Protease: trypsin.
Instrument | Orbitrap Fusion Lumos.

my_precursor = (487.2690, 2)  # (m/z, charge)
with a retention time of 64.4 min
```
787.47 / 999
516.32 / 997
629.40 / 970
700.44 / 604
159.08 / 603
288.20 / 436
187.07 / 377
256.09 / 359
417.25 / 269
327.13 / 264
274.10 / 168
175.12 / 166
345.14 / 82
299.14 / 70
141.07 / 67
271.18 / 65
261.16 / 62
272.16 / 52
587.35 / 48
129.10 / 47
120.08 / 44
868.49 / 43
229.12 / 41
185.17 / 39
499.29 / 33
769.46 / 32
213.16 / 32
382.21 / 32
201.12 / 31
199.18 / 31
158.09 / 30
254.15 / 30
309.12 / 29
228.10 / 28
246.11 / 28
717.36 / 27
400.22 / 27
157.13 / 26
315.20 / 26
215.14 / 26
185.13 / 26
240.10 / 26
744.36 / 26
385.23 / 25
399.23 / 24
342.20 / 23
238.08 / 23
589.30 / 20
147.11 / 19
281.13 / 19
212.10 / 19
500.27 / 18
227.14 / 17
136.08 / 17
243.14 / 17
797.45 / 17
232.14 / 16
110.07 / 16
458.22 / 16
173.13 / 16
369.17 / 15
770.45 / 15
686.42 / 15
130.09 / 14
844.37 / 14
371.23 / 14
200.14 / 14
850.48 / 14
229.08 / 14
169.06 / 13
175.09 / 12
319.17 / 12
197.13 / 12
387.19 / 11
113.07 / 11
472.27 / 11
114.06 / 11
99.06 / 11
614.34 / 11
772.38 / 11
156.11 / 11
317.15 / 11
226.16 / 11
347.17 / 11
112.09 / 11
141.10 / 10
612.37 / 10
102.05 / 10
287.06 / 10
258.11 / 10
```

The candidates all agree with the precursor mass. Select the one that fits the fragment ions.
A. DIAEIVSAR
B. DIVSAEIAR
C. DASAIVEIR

DASAIVEIR, listed as C.

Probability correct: 0.99
Ions assigned: y1 175.12, y2 288.20, y3 417.25, y4 516.32, y5 629.40, y5(2+) 315.20, y6 700.44, y7 787.47, b2 187.07, b3 274.10, b4 345.14, b5 458.22, y1-17 158.09, y2-17 271.18, y3-18 399.23, y3-17 400.22, y4-17 499.29, y5-17 612.37, y7-18 769.46, y7-18(2+) 385.23, b2-18 169.06, b3-18 256.09, b4-18 327.13, a2 159.08, a3 246.11, a4 317.15, int(AI-28) 157.13, int(AI) 185.13, int(IV-28) 185.17, int(VE-28) 201.12, int(IV) 213.16, int(EI-28) 215.14, int(VE) 229.12, int(EI) 243.14, int(SAI-18) 254.15, int(SAI) 272.16, int(IVE) 342.20, int(SAIV) 371.23, imm(E) 102.05, imm(R-17) 112.09